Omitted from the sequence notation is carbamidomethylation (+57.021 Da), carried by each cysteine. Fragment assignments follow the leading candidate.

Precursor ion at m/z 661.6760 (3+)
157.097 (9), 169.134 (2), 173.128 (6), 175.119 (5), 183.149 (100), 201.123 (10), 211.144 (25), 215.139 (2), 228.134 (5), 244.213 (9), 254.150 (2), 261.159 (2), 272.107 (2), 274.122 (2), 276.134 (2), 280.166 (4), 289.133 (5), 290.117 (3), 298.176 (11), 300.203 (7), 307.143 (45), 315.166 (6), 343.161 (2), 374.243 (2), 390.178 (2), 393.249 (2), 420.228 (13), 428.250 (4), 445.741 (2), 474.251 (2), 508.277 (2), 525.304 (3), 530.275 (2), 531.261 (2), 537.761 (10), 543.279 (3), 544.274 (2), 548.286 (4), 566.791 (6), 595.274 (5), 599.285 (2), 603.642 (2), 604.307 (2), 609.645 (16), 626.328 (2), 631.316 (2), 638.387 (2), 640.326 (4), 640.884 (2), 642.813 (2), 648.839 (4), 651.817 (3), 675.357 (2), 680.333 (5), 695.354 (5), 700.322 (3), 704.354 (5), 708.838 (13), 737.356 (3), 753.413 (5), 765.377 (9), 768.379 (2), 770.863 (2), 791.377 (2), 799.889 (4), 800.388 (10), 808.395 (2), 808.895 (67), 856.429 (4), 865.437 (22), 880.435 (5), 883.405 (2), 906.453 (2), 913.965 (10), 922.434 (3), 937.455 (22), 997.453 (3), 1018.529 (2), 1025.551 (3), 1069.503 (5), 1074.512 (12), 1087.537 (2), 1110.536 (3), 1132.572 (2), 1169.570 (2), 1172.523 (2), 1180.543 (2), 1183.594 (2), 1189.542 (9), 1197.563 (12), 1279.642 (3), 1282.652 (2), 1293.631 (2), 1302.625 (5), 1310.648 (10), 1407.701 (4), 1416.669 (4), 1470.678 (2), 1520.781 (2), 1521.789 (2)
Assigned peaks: 183.15 [int(PI-CO)], 808.90 [y14++], 307.14 [y2], 211.14 [int(PI)], 937.46 [y8], 865.44 [y15++], 609.65 [y16+++], 420.23 [y3], 708.84 [y12++], 1074.51 [y9], 298.18 [int(PIS)], 800.39 [y14-NH3++], 537.76 [y9++], 913.97 [y16++], 201.12 [int(IS)], 157.10 [b2], 1189.54 [y10], 765.38 [y13++], 173.13 [int(IS-CO)], 315.17 [int(SLN)], 289.13 [y2-H2O], 695.35 [y5], 595.27 [y10++], 1302.63 [y11], 228.13 [int(LN)], 880.44 [y7], 799.89 [y14-H2O++], 856.43 [y15-H2O++], 1416.67 [y12], 428.25 [int(ISLN)], 548.29 [y4], 280.17 [int(PIS-H2O)], 651.82 [y11++], 290.12 [y2-NH3], 525.30 [int(PISLN)], 700.32 [y12-NH3++], 254.15 [b3], 343.16 [int(NLD)], 276.13 [int(FQ)], 638.39 [int(PISLNL)], 274.12 [int(IC)], 390.18 [int(NFQ)], 530.28 [y4-H2O], 531.26 [y4-NH3], 642.81 [y11-H2O++], 1172.52 [y10-NH3]
Candidates: {"GVPISLNLDHGANFQICK": "firm"}
Modified residues: only the fixed ones
Precursor error: +0.9 ppm
Cleavages seen: 14 of 17
Protein match: fructose-bisphosphate aldolase (EHI_098570, C4LXD7)
Residues: 92-109
Taxon: Entamoeba histolytica
Precursor neutral mass: 1982.006 Da
Order not fixed by the main ion series: G1-V2, A12-N13, C17-K18

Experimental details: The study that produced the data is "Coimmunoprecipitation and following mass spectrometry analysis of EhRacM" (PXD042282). The sample derives from Entamoeba histolytica HM-1:IMSS. The sample: strain: HM-1:IMSS; material: trophozoites; genotype: empty vector (pEhEx-HA mock); treatment: DSP crosslinking; medium: BIS medium; extract: anti-HA co-immunoprecipitation eluate. The protease used was trypsin. MS used: Orbitrap Fusion Lumos.